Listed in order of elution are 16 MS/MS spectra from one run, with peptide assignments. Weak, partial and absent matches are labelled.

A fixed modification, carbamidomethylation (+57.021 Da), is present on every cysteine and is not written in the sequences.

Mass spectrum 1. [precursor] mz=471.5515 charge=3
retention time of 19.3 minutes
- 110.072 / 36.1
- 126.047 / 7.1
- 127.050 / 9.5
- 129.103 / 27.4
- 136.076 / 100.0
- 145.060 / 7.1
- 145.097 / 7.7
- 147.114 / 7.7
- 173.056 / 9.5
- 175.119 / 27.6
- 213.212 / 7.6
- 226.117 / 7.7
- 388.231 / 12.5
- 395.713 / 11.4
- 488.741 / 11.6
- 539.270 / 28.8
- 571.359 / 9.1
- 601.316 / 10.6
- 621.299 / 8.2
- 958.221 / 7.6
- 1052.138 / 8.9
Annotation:
y1 +R	175.119
y7^2	395.713
y9^2 +AD	488.741
y10^2 +T	539.270
b2 +GD	173.056
a2	145.060
imm. Y	136.076
Candidate sequences:
* GDYTADEASATRR: 90%
Error: -0.1 ppm
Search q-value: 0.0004
Measured neutral mass: 1411.633 Da

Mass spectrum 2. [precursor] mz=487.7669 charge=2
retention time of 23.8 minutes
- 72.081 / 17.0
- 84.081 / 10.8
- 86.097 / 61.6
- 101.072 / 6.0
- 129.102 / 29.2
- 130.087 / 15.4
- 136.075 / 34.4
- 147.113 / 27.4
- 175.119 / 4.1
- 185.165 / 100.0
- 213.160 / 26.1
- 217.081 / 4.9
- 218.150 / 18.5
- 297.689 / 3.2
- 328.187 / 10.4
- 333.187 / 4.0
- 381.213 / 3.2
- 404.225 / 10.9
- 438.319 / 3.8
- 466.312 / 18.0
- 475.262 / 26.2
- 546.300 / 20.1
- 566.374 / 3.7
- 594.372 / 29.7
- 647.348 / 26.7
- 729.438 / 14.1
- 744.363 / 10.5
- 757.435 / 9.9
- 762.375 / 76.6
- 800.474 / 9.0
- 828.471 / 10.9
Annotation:
y1 +R	175.119
y3 +TG	333.187
y4 +A	404.225
y5 +A	475.262
y6 +A	546.300
y7 +T	647.348
y8 +D	762.375
b2 +LV	213.160
b3 +D	328.187
y8-H2O	744.363
a2	185.165
int(DT)	217.081
imm. V	72.081
imm. L/I	86.097
Candidate sequences:
* LVDTAAATGR: 99%
Error: -0.0 ppm
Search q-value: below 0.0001
Measured neutral mass: 973.519 Da
Looks chimeric with: RIPVQYAK/2 at m/z 487.79, with y1 147.113, y2 218.150, y3 381.213, b4 466.312, b5 594.372, b6 757.435, b7 828.471

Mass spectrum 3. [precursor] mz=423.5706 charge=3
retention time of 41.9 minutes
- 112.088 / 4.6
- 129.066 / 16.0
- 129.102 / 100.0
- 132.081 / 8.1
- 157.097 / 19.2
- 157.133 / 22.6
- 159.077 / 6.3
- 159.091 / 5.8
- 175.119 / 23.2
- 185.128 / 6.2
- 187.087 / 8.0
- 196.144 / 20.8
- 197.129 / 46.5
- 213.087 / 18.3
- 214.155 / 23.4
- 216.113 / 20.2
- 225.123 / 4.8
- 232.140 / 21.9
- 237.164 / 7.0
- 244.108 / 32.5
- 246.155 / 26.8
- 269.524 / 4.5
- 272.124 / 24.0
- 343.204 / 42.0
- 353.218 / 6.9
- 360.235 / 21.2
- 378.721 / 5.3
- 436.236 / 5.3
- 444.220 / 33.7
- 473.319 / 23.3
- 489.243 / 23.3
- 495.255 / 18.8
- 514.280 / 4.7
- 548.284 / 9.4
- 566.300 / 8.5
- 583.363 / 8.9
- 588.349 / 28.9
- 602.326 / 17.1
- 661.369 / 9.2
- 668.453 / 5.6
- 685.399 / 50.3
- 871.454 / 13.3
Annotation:
y1 +R	175.119
y2 +G	232.140
y3 +K	360.235
y4 +L	473.319
y4^2	237.164
y5 +D	588.349
y6 +P	685.399
y6^2	343.204
y7^2 +A	378.721
y8^2 +D	436.236
y10^2 +GV	514.280
b2-NH3	225.123
b5-H2O	495.255
a2	214.155
int(GVD)	272.124
imm. R-NH3	112.088
Candidate sequences:
* QIGVDAPDLKGR: 99%
Error: +1.2 ppm
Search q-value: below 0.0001
Measured neutral mass: 1267.690 Da

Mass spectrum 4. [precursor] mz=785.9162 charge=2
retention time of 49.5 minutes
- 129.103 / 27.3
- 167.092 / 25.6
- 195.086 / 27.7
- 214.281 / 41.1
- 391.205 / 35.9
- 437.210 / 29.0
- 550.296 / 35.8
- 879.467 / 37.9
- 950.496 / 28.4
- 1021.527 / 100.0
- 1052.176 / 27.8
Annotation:
y7	879.467
y8 +A	950.496
y9 +A	1021.527
b4	437.210
b5 +L	550.296
y1-H2O	129.103
int(GH-CO)	167.092
int(GH)	195.086
Candidate sequences:
* ELGHLAADEFVNKK: 90%
Error: +1.7 ppm
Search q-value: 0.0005
Measured neutral mass: 1569.818 Da

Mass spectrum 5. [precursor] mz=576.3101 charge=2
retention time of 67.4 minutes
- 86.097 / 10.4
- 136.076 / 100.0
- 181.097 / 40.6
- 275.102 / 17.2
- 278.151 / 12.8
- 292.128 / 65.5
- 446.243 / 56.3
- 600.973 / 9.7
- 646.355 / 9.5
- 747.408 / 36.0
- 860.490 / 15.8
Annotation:
y2 +MK	278.151
y4 +PA	446.243
y6 +SI	646.355
y7 +T	747.408
y8 +I	860.490
b2 +YQ	292.128
b2-NH3	275.102
imm. L/I	86.097
imm. Y	136.076
Candidate sequences:
* YQITSIPAMK: 99%
Error: +0.0 ppm
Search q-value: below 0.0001
Measured neutral mass: 1150.606 Da

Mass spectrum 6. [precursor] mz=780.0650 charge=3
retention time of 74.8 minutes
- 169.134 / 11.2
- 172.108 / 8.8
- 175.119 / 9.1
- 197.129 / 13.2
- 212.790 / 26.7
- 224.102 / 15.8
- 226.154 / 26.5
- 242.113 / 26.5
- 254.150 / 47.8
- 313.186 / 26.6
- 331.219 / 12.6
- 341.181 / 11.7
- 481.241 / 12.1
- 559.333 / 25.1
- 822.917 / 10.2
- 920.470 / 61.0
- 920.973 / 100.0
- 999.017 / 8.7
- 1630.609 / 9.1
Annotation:
y1 +R	175.119
y2 +R	331.219
y4 +VE	559.333
y17^2	920.470
b6-H2O	481.241
int(SPG-H2O)	224.102
int(SPG)	242.113
int(PGV)	254.150
int(SPGV)	341.181
y17^2 isotope	920.973
Candidate sequences:
* SASPGVPVGVTTGAWAEPDVERR: 60%
* another sequence or form: 40%
Measured neutral mass: 2337.173 Da

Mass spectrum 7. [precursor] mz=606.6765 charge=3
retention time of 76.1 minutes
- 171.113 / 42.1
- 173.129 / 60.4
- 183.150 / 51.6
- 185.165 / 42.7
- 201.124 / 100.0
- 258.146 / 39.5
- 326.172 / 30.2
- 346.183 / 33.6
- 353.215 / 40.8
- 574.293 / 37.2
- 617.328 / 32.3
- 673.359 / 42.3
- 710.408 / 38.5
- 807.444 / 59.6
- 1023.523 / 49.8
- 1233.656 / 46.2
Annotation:
y7	807.444
y9 +DT	1023.523
y11 +PL	1233.656
y11^2	617.328
b2 +LG	171.113
y2-NH3	258.146
b4-H2O	353.215
int(IS-CO)	173.129
int(IS)	201.124
int(PLD)	326.172
Candidate sequences:
* LGISLTPLDTPHQGLQK: 90%
Error: +1.6 ppm
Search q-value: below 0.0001
Measured neutral mass: 1817.008 Da

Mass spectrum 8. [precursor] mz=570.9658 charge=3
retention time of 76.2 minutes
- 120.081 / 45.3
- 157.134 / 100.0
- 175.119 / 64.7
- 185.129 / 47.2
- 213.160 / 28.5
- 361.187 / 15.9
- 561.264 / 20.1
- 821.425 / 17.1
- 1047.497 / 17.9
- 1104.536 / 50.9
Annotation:
y1 +R	175.119
y3 +AD	361.187
y5 +EA	561.264
y10	1104.536
b2 +AL	185.129
a2	157.134
imm. F	120.081
Candidate sequences:
* ALLATHGPELFEAADR: 90%
Error: +1.1 ppm
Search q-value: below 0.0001
Measured neutral mass: 1709.876 Da

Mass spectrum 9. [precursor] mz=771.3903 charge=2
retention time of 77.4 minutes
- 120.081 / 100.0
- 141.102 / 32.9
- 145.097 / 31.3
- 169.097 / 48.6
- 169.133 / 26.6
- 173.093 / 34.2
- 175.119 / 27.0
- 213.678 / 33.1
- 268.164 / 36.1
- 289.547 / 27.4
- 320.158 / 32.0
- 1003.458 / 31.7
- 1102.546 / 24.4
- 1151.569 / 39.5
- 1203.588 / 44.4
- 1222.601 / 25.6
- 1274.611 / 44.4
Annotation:
y1 +R	175.119
y9	1003.458
y10 +V	1102.546
y11 +T	1203.588
y12 +A	1274.611
b2 +AP	169.097
b3 +V	268.164
a2	141.102
int(AT-CO)	145.097
int(AT)	173.093
Candidate sequences:
* APVATVDDLDDAIAR: 90%
Error: -4.7 ppm
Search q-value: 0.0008
Measured neutral mass: 1540.766 Da

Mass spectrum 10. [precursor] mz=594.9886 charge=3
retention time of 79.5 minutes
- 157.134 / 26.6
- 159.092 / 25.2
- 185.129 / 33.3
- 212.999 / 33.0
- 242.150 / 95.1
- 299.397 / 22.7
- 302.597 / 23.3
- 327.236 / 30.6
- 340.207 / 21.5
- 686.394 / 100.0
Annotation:
y7	686.394
b2 +IA	185.129
b3 +G	242.150
a2	157.134
imm. W	159.092
Candidate sequences:
* IAGLWAGVDVDPAKGTGR: 60%
* another sequence or form: 40%
Measured neutral mass: 1781.944 Da

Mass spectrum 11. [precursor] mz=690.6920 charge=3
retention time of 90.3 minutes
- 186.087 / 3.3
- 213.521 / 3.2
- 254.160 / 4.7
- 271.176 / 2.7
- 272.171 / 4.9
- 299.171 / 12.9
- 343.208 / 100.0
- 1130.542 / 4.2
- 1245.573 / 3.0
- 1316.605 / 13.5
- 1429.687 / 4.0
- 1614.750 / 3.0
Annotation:
y3 +PRA	343.208
b3 +IGQ	299.171
a3	271.176
int(GQ)	186.087
int(PR)	254.160
Candidate sequences:
* IGQIADFERDGSLLPDPRA: 60%
* another sequence or form: 40%
Measured neutral mass: 2069.054 Da

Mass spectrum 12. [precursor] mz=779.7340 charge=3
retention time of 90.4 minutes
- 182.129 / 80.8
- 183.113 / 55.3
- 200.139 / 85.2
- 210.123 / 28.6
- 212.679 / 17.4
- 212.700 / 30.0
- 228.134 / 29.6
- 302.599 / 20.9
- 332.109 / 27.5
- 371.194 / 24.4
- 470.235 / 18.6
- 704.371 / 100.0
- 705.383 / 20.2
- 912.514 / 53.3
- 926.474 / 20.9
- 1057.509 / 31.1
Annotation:
y6	704.371
b2 +QV	228.134
b2-H2O	210.123
a2	200.139
Candidate sequences:
* QVLGATFLREEPYEPPTRFS: 60%
* another sequence or form: 40%
Measured neutral mass: 2336.180 Da

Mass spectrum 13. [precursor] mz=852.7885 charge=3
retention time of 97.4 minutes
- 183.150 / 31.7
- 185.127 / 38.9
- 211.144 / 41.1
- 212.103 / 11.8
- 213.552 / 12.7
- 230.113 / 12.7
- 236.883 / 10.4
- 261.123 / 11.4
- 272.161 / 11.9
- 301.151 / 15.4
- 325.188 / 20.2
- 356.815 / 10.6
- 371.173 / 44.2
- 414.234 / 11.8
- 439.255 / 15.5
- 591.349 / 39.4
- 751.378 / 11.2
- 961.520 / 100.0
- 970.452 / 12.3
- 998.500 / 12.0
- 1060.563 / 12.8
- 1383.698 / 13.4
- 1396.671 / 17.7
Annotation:
y5	591.349
y6 +C	751.378
y8 +PL	961.520
b2 +LA	185.127
b3 +S	272.161
b5 +AA	414.234
b15	1383.698
b4-H2O	325.188
int(PL-CO)	183.150
int(PL)	211.144
int(ASA-H2O)	212.103
int(ASA)	230.113
int(PY)	261.123
int(ASAA)	301.151
int(PLC)	371.173
Candidate sequences:
* LASAALADAAERGDAIVPLCPYIAK: 90%
Error: +0.7 ppm
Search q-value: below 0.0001
Measured neutral mass: 2555.344 Da

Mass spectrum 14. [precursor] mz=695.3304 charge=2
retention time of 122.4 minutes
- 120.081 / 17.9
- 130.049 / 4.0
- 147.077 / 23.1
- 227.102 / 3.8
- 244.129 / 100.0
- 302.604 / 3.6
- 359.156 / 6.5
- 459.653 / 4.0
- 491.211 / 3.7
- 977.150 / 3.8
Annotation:
y1 +Q	147.077
y2 +P	244.129
y3 +D	359.156
y1-NH3	130.049
y2-NH3	227.102
int(FDLD)	491.211
imm. F	120.081
Candidate sequences:
* AAFDLDDLGLDPQ: 90%
Error: +0.2 ppm
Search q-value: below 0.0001
Source protein: Orotate phosphoribosyltransferase (pyrE, A0A4Y4BE23)
Residues: 207-219
Measured neutral mass: 1388.646 Da

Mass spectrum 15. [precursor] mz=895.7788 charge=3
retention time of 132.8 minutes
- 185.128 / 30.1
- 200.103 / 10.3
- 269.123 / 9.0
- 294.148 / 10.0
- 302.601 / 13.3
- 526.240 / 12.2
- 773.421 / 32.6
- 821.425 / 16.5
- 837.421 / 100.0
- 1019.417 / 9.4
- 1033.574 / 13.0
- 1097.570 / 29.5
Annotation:
y2 +M(+15.99)K	294.148
y4 +TM	526.240
y7 +PTL	837.421
y9 +FI	1097.570
b2 +AL	185.128
y7-CH4SO	773.421
y9-CH4SO	1033.574
int(AQ)	200.103
Candidate sequences:
* ALDDATAETMLAQGTVFIPTLTMM(+15.99)K: 80%
* ALDDATAETMLAQGTVFIPTLTM(+15.99)MK: 10%
Source protein: Amidohydrolase (DC432_14890, A0A2T7VZK8)
Residues: 216-240
Measured neutral mass: 2684.315 Da

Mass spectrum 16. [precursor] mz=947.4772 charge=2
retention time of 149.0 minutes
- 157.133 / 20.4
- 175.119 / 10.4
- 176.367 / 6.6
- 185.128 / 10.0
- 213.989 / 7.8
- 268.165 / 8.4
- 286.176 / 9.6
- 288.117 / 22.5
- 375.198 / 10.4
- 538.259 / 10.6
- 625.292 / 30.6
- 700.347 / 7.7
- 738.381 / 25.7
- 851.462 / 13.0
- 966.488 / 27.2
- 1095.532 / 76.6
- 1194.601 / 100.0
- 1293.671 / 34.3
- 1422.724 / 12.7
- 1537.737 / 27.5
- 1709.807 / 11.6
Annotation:
y1 +R	175.119
y3 +AE	375.198
y4 +Y	538.259
y5 +S	625.292
y6 +L	738.381
y7 +L	851.462
y8 +D	966.488
y9 +E	1095.532
y10 +V	1194.601
y11 +V	1293.671
y12 +E	1422.724
y13 +D	1537.737
y15 +TA	1709.807
b2 +AI	185.128
b3 +T	286.176
b7	700.347
b3-H2O	268.165
a2	157.133
int(TAD)	288.117
Candidate sequences:
* AITADEVVEDLLSYAER: 99%
Error: +1.6 ppm
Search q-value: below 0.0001
Measured neutral mass: 1892.940 Da

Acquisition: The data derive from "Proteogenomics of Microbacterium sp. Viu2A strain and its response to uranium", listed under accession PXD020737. The sample originates from Microbacterium sp. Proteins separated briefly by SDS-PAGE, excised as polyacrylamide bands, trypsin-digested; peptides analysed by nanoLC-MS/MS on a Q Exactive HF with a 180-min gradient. Recorded for this sample: strain: Viu2A. Digested with trypsin. MS/MS acquired on Q Exactive HF.